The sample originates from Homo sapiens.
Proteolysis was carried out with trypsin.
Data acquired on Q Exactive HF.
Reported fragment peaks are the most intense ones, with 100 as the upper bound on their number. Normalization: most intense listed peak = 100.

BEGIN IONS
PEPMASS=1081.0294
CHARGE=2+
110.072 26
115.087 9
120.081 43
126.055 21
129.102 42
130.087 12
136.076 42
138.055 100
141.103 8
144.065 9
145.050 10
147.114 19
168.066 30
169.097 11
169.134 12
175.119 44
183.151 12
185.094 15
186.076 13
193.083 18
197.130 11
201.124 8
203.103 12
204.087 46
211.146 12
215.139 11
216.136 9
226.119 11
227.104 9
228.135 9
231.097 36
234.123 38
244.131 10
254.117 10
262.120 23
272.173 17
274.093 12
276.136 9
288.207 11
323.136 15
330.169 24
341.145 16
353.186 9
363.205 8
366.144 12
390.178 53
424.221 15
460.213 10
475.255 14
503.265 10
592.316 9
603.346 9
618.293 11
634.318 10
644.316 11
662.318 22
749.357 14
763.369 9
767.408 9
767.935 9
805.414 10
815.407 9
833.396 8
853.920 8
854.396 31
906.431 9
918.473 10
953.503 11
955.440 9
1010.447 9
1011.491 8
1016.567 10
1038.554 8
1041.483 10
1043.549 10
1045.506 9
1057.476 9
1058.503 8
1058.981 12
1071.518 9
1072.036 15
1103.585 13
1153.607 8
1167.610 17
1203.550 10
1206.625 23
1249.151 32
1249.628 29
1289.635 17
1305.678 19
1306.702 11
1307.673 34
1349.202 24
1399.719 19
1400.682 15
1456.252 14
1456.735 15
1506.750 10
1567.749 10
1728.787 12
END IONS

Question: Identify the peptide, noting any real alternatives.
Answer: NFQLDSKPLYTPSSSFGVSS
ID confidence: confident

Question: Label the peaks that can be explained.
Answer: 120.081 (F immonium), 136.076 (Y immonium), 193.083 (y2), 226.119 (int GVS-H2O), 234.123 (a2), 244.131 (int GVS), 262.120 (b2), 390.178 (b3), 475.255 (int PLYT), 503.265 (b4), 618.293 (b5), 815.407 (b7-H2O), 854.396 (y9), 955.440 (y10), 1043.549 (b9), 1072.036 (parent-H2O++), 1206.625 (b10), 1307.673 (b11), 1456.735 (y14)

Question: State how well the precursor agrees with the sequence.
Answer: Calc. m/z 1081.0260, error +3.1 ppm.